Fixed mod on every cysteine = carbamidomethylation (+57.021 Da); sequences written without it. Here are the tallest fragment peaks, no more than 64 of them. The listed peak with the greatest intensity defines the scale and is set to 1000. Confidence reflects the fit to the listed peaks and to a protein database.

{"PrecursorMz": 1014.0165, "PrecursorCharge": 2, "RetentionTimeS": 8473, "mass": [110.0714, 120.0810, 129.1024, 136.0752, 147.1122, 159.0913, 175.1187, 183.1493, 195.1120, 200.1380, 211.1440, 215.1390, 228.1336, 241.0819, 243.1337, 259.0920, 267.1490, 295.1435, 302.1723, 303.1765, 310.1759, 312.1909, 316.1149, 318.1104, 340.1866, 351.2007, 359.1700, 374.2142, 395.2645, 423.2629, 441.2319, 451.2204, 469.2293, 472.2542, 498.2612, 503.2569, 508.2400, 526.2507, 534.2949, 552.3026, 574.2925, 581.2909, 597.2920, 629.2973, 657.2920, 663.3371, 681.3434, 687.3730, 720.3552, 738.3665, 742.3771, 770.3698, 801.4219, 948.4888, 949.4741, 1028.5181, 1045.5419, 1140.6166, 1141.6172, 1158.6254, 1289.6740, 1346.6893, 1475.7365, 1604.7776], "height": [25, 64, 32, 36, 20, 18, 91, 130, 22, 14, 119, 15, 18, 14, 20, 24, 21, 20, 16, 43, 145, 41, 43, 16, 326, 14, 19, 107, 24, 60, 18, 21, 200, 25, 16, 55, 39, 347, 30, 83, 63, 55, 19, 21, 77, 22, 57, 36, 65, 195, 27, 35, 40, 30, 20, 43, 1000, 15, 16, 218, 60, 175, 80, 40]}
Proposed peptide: [+27.9949]-IAPLEEGMLPFNLAEAQR
Match confidence: high, 85%
Modified residues: formylation on the N-terminus | Chemical formula: C90H143N23O28S | Monoisotopic mass: 2026.0194 Da | Precursor mass error: -0.5 ppm | Matched intensity: 89% | Cleavages seen: 15 of 17 | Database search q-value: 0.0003 | From protein: Electrogenic aspartate/glutamate antiporter SLC25A13, mitochondrial (Slc25a13, Q9QXX4) | Location: 293-310 | Residues the ladder does not order: I1-P3
Fragment matches: 120.08 = immonium F, 175.12 = y1, 183.15 = int. PL-CO, 195.11 = b2-H2O, 200.14 = int. NL-CO, 211.14 = int. PL, 215.14 = int. LE-CO, 228.13 = int. NL, 241.08 = int. EE-H2O, 243.13 = int. LE, 259.09 = int. EE, 303.18 = y2, 310.18 = b3, 316.11 = int. EEG, 318.11 = int. EGM, 340.19 = int. PLE, 359.17 = int. PFN, 374.21 = y3, 395.26 = a4, 423.26 = b4, 469.23 = int. PLEE, 472.25 = int. LPFN, 503.26 = y4, 526.25 = int. PLEEG, 534.29 = b5-H2O, 552.30 = b5, 574.29 = y5, 657.29 = int. PLEEGM, 663.34 = b6-H2O, 681.34 = b6, 687.37 = y6, 720.36 = b7-H2O, 738.37 = b7, 801.42 = y7, 948.49 = y8, 1028.52 = y9-NH3, 1045.54 = y9, 1140.62 = y10-H2O, 1141.62 = y10-H2O isotope, 1158.63 = y10, 1289.67 = y11, 1346.69 = y12, 1475.74 = y13, 1604.78 = y14

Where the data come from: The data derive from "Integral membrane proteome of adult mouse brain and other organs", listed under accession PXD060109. The sample originates from Mus musculus. The digest was prepared with trypsin.